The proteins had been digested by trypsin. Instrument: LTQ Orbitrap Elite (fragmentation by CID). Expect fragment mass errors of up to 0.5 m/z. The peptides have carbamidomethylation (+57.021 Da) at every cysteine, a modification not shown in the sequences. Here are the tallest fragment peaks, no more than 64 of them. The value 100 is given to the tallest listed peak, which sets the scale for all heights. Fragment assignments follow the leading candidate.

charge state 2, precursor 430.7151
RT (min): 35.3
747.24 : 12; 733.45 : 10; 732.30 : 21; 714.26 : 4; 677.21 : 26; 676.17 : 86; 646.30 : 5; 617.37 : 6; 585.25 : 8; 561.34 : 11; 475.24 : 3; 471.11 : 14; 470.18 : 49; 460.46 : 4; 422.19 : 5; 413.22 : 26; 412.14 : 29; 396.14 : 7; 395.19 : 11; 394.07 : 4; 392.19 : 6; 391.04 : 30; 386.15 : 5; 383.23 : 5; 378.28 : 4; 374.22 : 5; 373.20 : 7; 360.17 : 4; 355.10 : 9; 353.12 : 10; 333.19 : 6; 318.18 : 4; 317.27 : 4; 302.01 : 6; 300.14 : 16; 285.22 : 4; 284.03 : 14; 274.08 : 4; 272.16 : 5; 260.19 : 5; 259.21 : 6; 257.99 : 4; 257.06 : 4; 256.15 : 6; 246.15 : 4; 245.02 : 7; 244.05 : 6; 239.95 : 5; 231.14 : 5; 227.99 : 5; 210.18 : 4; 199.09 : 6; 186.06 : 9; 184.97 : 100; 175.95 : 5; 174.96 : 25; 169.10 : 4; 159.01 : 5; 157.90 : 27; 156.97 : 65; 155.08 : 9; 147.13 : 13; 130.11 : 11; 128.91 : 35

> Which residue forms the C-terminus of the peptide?
The residue is lysine (K).

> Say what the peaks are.
128.91 y1-H2O+
147.13 y1+
156.97 a2+
184.97 b2+
300.14 b3+
333.19 y3+
412.14 y4-H2O+
561.34 y5+
585.25 b6+
676.17 y6+
677.21 y6+ 13C
714.26 b7+
747.24 y7+

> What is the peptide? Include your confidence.
LADMPGEK, probability 0.99

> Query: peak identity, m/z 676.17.
The peak at m/z 676.17 comes from y6+, that is, the last 6 residues (DMPGEK), charge 1+.